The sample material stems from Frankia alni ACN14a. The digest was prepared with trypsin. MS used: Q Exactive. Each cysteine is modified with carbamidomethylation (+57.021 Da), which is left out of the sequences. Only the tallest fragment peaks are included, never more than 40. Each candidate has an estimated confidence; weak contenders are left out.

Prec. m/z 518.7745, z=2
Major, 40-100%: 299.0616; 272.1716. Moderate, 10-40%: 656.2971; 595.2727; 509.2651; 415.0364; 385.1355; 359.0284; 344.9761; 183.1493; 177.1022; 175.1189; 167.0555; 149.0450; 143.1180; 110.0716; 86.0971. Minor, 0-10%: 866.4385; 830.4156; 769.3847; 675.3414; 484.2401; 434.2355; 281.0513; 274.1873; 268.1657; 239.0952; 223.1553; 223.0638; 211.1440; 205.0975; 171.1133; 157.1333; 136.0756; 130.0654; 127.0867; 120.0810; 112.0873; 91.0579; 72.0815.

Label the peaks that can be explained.
imm. V (72.0815), imm. L/I (86.0971), imm. R-NH3 (112.0873), a2 (143.1180), b2 (171.1133), y1 (175.1189), b3 (268.1657), y2 (272.1716), internal GPDD (385.1355), internal PLGPDD (595.2727), y6 (656.2971), y7 (769.3847), y8 (866.4385)

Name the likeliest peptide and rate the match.
AVPLGPDDPR (0.99)

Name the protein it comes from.
Serine/threonine protein kinase (FRAAL1583, Q0RQD7), residues 5 to 14.

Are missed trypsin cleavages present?
None.

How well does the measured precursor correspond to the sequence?
The error is -0.4 ppm, given a calculated m/z of 518.7747.

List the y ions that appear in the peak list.
y1, y2, y6, y7 and y8.